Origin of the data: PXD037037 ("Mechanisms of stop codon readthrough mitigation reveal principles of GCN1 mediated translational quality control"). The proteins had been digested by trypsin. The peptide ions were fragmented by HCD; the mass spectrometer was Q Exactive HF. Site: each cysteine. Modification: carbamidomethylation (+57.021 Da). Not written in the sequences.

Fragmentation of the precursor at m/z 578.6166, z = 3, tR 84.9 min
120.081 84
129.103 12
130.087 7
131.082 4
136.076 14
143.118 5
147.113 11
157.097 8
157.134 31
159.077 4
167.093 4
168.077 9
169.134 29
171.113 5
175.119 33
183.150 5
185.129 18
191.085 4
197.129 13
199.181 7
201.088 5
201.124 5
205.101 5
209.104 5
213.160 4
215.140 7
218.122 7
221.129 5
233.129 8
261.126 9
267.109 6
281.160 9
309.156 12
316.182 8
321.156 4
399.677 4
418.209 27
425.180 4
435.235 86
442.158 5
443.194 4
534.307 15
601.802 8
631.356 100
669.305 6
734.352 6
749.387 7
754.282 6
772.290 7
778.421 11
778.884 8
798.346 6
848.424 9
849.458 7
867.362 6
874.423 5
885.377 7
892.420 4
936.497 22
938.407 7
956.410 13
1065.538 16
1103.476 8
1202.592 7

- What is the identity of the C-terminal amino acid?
  Arginine (R)

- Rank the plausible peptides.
  - LAEM(+15.99)AHESAFPVPYR [99%]

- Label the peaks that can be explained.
  y1+ = 175.119; y3+ = 435.235; y3++ = 218.122; y4+ = 534.307; y5+ = 631.356; y5++ = 316.182; y6+ = 778.421; y7+ = 849.458; y8+ = 936.497; y9+ = 1065.538; y10+ = 1202.592; y10++ = 601.802; b2+ = 185.129; b6+ = 669.305; b7+ = 798.346; b7++ = 399.677; b8+ = 885.377; b8++ = 443.194; b9+ = 956.410; b10+ = 1103.476; y2-NH3+ = 321.156; y3-NH3+ = 418.209; b7-CH4SO+ = 734.352; b8-H2O+ = 867.362; b9-CH4SO+ = 892.420; b9-H2O+ = 938.407; a2+ = 157.134; SA-CO internal = 131.082; SA internal = 159.077; PV-CO internal = 169.134; PV internal = 197.129; AE internal = 201.088; AH internal = 209.104; HE internal = 267.109; AHES internal = 425.180; imm(F) = 120.081; imm(Y) = 136.076

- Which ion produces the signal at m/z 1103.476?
  At m/z 1103.476: b10+, corresponding to the first 10 residues (LAEMAHESAF), charge 1+.

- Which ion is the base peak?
  mz=631.356; ion=y5+; description=the last 5 residues (PVPYR), charge 1+

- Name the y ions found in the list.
  y1, y3, y4, y5, y6, y7, y8, y9 and y10.